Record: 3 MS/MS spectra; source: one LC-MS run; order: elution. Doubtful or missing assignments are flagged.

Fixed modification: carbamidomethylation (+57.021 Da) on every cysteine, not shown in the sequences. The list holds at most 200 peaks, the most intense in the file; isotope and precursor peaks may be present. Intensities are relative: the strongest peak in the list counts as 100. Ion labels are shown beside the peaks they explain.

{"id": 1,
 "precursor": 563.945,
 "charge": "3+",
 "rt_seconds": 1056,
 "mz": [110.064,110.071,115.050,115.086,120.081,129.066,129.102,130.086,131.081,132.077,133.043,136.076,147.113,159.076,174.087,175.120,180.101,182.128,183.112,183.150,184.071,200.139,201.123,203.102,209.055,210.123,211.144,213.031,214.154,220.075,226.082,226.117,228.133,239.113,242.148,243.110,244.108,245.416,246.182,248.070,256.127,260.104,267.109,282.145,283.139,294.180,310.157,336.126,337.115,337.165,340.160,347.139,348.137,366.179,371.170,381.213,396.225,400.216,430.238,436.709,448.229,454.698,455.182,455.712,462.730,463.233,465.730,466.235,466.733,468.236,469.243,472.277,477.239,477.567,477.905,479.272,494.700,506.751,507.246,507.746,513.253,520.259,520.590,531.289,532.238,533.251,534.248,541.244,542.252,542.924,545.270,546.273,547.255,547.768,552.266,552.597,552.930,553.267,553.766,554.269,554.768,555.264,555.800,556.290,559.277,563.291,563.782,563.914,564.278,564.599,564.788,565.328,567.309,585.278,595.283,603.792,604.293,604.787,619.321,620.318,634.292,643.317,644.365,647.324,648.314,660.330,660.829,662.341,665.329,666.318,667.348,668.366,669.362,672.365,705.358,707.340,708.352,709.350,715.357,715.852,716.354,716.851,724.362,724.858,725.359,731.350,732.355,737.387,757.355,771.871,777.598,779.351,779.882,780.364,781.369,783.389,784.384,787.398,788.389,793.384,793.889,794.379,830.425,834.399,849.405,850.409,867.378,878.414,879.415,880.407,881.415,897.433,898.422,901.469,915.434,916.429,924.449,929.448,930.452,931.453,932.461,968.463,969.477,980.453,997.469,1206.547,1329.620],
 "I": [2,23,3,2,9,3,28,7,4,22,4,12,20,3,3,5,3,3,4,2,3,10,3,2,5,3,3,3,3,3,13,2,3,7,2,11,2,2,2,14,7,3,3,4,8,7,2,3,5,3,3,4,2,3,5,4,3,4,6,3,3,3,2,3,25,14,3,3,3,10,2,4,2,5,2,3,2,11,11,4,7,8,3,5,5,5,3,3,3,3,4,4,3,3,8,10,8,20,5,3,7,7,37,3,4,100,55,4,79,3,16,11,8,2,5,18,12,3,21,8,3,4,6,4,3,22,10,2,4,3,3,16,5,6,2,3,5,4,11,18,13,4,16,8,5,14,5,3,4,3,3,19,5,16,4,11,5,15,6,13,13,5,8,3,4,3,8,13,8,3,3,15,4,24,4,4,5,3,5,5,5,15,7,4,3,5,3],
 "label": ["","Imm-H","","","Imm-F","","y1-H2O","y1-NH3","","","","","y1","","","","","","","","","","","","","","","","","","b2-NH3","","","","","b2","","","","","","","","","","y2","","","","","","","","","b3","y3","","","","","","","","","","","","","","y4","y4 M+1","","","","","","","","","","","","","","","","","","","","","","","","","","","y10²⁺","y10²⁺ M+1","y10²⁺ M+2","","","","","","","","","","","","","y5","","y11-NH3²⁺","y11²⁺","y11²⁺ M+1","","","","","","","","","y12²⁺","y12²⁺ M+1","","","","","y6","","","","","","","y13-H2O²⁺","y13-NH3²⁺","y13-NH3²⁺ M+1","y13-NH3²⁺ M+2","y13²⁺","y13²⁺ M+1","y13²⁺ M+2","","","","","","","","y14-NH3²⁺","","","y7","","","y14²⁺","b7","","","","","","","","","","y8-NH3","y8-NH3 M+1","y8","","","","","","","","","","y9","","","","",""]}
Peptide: NQQITHANN[Deamidated]TVSSFK
Conf.: 98%

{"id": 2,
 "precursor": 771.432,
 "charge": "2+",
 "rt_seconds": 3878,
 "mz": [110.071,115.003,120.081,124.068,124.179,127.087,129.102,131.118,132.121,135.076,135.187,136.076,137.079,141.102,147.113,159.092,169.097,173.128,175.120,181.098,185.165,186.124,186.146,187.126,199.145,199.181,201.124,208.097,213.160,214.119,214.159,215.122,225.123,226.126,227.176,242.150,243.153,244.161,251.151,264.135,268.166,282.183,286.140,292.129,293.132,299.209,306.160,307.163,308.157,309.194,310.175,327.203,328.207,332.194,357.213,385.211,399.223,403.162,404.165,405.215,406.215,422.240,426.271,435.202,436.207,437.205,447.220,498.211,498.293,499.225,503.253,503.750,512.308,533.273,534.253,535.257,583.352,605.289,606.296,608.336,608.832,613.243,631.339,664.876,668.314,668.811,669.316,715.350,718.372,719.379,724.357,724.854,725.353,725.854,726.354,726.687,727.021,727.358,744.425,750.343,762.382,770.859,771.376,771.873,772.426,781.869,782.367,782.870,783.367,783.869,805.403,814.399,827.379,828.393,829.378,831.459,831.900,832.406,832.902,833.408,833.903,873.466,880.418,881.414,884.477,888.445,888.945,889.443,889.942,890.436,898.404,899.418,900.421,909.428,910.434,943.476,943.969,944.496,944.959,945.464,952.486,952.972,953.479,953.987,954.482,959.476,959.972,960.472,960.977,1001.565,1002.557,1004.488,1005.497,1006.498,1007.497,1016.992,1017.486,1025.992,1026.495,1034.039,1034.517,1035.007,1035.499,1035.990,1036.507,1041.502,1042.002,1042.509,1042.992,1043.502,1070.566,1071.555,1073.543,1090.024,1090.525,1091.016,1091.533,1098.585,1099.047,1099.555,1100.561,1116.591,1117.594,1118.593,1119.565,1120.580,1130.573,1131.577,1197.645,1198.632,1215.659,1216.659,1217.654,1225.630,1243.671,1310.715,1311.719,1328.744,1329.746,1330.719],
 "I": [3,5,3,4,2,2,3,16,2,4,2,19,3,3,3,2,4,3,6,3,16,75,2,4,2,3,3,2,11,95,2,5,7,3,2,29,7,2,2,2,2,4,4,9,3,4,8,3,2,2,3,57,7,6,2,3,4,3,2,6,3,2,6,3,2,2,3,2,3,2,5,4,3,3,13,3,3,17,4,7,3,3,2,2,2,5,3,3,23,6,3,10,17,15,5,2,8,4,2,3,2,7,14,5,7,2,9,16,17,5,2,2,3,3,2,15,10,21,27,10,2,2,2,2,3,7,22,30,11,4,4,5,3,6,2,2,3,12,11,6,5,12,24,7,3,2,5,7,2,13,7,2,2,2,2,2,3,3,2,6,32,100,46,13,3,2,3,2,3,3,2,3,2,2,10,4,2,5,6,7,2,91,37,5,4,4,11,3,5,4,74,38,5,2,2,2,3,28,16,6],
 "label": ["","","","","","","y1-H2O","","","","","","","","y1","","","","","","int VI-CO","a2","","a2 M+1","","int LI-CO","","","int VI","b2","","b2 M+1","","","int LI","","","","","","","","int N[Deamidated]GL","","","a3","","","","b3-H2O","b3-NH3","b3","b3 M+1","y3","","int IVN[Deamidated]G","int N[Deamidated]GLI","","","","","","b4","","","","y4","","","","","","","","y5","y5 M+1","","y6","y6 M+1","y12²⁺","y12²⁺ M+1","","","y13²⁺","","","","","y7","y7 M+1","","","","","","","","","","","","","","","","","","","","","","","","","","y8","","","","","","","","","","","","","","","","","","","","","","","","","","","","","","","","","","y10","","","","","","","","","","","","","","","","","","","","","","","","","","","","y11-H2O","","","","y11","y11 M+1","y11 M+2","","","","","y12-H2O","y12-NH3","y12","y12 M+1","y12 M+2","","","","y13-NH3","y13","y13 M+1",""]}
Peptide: NVIVN[Deamidated]GLILASDGQK
Conf.: 99%

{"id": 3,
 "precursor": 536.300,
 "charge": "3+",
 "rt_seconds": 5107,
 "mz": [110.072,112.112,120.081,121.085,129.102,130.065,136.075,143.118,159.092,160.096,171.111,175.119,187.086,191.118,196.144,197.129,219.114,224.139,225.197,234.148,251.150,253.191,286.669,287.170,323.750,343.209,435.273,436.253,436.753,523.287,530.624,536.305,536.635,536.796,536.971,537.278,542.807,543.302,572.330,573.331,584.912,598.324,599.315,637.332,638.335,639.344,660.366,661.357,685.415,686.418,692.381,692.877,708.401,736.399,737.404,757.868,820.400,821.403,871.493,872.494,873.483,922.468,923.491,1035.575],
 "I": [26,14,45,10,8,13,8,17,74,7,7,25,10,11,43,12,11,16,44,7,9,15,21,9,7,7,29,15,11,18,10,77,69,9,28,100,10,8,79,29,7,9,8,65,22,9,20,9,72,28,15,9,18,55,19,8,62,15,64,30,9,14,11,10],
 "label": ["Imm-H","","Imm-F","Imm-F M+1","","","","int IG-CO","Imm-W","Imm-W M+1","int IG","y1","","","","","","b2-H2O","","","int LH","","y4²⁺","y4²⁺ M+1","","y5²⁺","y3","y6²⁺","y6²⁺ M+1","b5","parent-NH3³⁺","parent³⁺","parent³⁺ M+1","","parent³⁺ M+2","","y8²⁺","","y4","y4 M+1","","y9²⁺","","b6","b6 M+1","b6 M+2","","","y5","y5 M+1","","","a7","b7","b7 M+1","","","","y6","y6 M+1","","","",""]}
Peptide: QIGLE[Dehydrated]NVWLHFIR
Conf.: 80%

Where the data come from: The biological material was derived from Mus musculus. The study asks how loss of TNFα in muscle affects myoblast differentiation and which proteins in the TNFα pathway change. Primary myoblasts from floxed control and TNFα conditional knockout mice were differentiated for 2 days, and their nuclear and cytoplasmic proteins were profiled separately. Nuclear/cytoplasmic protein kit extraction, sonication, acetone precipitation, trypsin digestion, DTT/IAA; nanoLC (EASY-nLC 1200, 25 cm C18, 90 min gradient) on Orbitrap Exploris 480 with FAIMS (-45/-65 V), DDA top-25 HCD. Sample conditions: material: primary myoblasts; genotype: floxed control (Tnf flox); time: 2 days differentiation; extract: cytoplasmic protein fraction. Digestion enzyme: trypsin. Fragmentation by HCD; spectra measured on Orbitrap Exploris 480.